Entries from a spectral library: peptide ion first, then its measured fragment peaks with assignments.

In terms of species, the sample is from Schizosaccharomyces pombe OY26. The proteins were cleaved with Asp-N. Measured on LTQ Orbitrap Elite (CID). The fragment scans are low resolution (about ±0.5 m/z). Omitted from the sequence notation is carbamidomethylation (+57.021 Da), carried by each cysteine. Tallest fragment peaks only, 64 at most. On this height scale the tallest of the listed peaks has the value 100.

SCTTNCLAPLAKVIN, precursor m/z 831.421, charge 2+
410.16 12, 473.21 10 "y4+", 481.28 7, 491.26 6, 509.38 11,
544.28 10 "y5+", 580.39 14, 622.40 22, 623.60 8, 654.96 5,
691.19 7, 693.43 21, 694.86 20, 700.11 12, 707.48 7,
708.81 14 "b13++", 709.42 6, 711.10 9, 724.18 5 "b6+", 728.31 6,
729.28 6, 730.19 5, 737.44 13 "y7-NH3+", 738.49 9, 743.04 6,
747.30 6, 747.91 7, 751.33 10, 754.45 100 "y7+", 755.45 33 "y7+ iso1",
756.41 10, 757.05 10, 765.58 22 "b14++", 777.35 7, 782.36 8,
784.56 8, 791.69 4, 797.34 4, 799.24 7, 800.33 8,
801.28 4, 802.19 6, 804.38 4, 863.17 5, 872.29 4,
873.22 12, 874.35 7, 890.31 19 "b8-H2O+", 891.33 15, 892.56 5,
908.30 15 "b8+", 909.35 7 "b8+ iso1", 938.51 11 "y9+", 939.46 6 "y9+ iso1", 967.54 4,
1024.15 7, 1024.95 6, 1098.51 7 "y10+", 1118.35 5 "b10+", 1189.43 9 "b11+",
1190.45 7 "b11+ iso1", 1313.65 7 "y12+", 1416.63 11 "b13+", 1417.80 9 "b13+ iso1"
ID confidence: 99%

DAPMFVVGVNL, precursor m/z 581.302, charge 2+
181.58 6, 211.21 7, 225.20 15, 229.19 16 "y2-NH3+", 246.24 29 "y2+",
252.32 7, 253.33 6, 321.19 8, 337.40 6, 338.40 7,
357.21 6, 366.18 7, 376.54 7, 384.25 6 "y4-H2O+", 388.16 11,
397.45 8, 401.30 9, 402.44 32 "y4+", 415.30 11 "b4+", 433.34 9,
436.59 11, 445.60 11, 451.32 7, 464.81 9, 466.35 7,
468.32 16, 479.34 14, 480.30 36, 484.47 12, 485.61 9,
488.48 9, 496.52 6, 501.47 95 "y5+", 508.40 6, 510.25 11,
513.18 13, 519.41 10, 521.15 6, 531.26 8, 535.76 17,
537.91 7, 542.00 6, 545.53 12, 548.47 8, 553.55 26,
600.60 23 "y6+", 617.50 12, 620.55 14, 637.74 12, 661.39 100 "b6+",
662.27 9 "b6+ iso1", 662.90 7, 666.53 11, 685.38 9, 692.80 6,
695.34 14, 703.19 9, 742.60 8, 747.54 20 "y7+", 760.52 61 "b7+",
761.59 9 "b7+ iso1", 769.68 9, 788.46 10, 916.50 65 "b9+"
ID confidence: 99%

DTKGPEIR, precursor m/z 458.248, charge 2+
175.08 4 "y1+", 230.14 9, 265.07 3, 288.13 32 "y2+", 289.19 4,
327.05 7 "b3-H2O+", 328.37 4, 340.80 4, 341.78 8, 344.23 3,
345.02 3, 350.21 29 "y6++", 351.14 4, 354.09 4, 363.75 3,
365.10 4, 372.88 3, 379.04 3, 382.89 3, 384.05 3,
385.98 3, 387.80 3, 391.76 5, 396.97 7, 398.84 3,
400.76 78 "y7++", 401.39 9, 402.18 6, 403.14 3, 405.83 6,
409.73 4, 410.84 3, 412.03 6, 412.98 4, 413.90 5,
414.94 6, 416.98 11, 419.84 3, 421.97 5, 422.94 11,
424.06 4, 425.37 4, 426.95 7, 428.03 5, 429.29 3,
430.06 3, 430.92 7, 433.26 4, 442.80 4, 500.13 9,
504.11 3, 513.21 3, 514.28 16 "y4+", 515.42 4 "y4+ iso1", 520.06 3,
522.52 3, 537.79 14, 543.30 3, 553.22 3, 571.29 100 "y5+",
572.29 23 "y5+ iso1", 610.35 5 "b6-H2O+", 628.28 10 "b6+", 699.40 4 "y6+"
ID confidence: 99%